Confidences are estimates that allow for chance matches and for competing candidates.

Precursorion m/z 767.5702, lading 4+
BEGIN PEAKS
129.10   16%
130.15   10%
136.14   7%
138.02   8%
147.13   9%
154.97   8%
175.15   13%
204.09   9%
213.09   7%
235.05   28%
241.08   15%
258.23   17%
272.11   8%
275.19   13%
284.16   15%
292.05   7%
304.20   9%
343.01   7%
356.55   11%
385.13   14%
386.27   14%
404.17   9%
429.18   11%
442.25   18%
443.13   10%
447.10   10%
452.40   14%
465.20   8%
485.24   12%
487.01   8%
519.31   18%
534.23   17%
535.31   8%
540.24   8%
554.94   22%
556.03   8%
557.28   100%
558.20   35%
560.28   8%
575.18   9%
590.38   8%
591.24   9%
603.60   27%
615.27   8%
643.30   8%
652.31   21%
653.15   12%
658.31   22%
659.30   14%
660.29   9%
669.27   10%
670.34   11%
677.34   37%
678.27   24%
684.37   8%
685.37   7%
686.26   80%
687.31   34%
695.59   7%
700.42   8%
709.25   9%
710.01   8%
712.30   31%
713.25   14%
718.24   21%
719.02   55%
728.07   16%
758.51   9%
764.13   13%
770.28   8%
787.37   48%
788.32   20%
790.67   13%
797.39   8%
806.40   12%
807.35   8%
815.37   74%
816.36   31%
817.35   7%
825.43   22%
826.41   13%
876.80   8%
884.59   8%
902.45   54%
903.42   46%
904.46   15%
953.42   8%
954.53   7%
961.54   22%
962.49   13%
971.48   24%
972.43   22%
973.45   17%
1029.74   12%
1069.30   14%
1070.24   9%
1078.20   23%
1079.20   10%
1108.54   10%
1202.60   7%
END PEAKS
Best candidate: RGGGGGDEEPGEYQHIQTES[Phospho]PESADEQK
Reliability: 0.85
Not ruled out: RGGGGGDEEPGEYQHIQT[Phospho]ESPESADEQK - 0.10
Modifications: phosphorylation on S20
Formula: C121H184N37O55P
Monoisotopic mass: 3066.2476 Da
Error: +1.3 ppm
Cleavages seen: 17 of 27
Protein match: A-kinase anchor protein 12 (Akap12, Q9WTQ5)
Organism: Mus musculus
Observed mass: 3066.252 Da
Labelled peaks, taking the likeliest candidate: b7+ at 557.28 | b8+ at 686.26 | b9+ at 815.37 | y19-H3PO4+++ or y18+++ at 719.02 | a9+ at 787.37 | y8+ at 903.42 | y6+ at 677.34 | b7+ M+1 at 558.20 | b8+ M+1 at 687.31 | b9+ M+1 at 816.36 | a8+ at 658.31 | y4+ at 519.31 | b6+ at 442.25 | a1+ or y1-H2O+ at 129.10 | y8+ M+1 at 904.46 | b5+ at 385.13 | y8++ at 452.40 | y2+ at 275.19 | b15++ at 764.13 | b11++ at 485.24 | y7+ at 806.40 | b8-NH3+ at 669.27 | y1+ at 147.13 | y3+ at 404.17 | b17++ at 884.59 | b7-NH3+ at 540.24 | y9-H3PO4++ at 487.01 | y5+ at 590.38 | b9-H2O+ at 797.39 | y11-H3PO4+ at 1202.60 | b14++ at 695.59 | imm Y at 136.14

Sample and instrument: Organism(s): Mus musculus. Measurements were performed with Orbitrap Fusion Lumos as the instrument. Expect fragment mass errors of up to 0.5 m/z.